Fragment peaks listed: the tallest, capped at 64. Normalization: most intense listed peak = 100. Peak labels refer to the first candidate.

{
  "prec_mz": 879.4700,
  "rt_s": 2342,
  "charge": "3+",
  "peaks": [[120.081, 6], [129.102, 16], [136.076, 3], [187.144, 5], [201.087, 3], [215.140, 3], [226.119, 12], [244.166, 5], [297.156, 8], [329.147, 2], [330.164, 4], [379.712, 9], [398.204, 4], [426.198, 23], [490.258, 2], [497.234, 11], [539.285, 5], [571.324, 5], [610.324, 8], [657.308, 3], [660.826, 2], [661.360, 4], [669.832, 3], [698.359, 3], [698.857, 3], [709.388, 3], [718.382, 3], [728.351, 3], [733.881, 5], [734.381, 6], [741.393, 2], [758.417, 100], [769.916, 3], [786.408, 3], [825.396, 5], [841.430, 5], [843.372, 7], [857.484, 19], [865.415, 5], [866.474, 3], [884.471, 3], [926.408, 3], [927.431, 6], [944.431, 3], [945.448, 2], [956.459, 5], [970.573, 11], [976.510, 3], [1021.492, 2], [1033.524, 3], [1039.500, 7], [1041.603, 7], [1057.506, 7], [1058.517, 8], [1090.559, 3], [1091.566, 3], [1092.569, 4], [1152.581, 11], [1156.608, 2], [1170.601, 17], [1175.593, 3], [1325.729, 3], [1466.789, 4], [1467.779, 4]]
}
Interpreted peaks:
y6 661.360
y7 +P 758.417
y7 2+ 379.712
y8 +V 857.484
y9 +L 970.573
y10 +A 1041.603
y15 1466.789
b2 +TI 215.140
b3 +D 330.164
b6 +PET 657.308
b8 +GE 843.372
b9 +T 944.431
b10 +I 1057.506
b11 +L 1170.601
y7-NH3 741.393
b9-H2O 926.408
b10-H2O 1039.500
b11-H2O 1152.581
a2 187.144
int(AE) 201.087
int(PAG) 226.119
int(PAGA) 297.156
int(AGAE) 329.147
int(PSVN) 398.204
int(PAGAE) 426.198
int(PAGAEA) 497.234
b10 iso1 1058.517
Ranked matches:
- TIDPETGETILPAGAEALVPSVNVSR - good
Mods: none
Elemental formula: C114H190N30O41
Monoisotopic mass: 2635.3705 Da
Error: +6.7 ppm
Bond coverage: 12 of 25
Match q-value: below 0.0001
Protein match: TonB-dependent receptor (Celly_1047, F0RES1)
Residues: 329-354
Measured neutral mass: 2635.388 Da
Order not fixed by the main ion series: T1-I2, P4-T6, G7-E8, P12-E16, S21-R26

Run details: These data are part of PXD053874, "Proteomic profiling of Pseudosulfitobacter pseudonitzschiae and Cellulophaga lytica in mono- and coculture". Species listed for the study: Cellulophaga lytica and Pseudosulfitobacter pseudonitzschiae. Sample details: material: cells from agar colonies; medium: RMAR agar (1.2% agar). The peptides result from digestion with trypsin. Note that the data were acquired on Orbitrap Exploris 480 with HCD fragmentation.